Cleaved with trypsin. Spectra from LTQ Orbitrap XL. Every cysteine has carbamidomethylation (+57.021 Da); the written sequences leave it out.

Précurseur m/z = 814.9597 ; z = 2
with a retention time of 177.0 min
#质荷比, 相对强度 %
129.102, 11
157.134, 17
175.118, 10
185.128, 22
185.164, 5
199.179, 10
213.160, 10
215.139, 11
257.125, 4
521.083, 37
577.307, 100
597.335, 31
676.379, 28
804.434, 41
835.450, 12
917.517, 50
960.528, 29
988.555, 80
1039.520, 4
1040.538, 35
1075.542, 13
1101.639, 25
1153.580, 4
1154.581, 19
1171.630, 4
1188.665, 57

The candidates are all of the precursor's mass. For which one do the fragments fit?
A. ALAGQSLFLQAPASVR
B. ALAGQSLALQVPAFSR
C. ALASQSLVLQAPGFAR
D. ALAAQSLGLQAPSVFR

(B)

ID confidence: secure, 99%
Fragment ions: {"157.134": "a2", "175.118": "y1", "185.128": "b2", "257.125": "internal AGQ", "577.307": "y5", "676.379": "y6", "804.434": "y7", "917.517": "y8", "988.555": "y9", "1101.639": "y10", "1188.665": "y11"}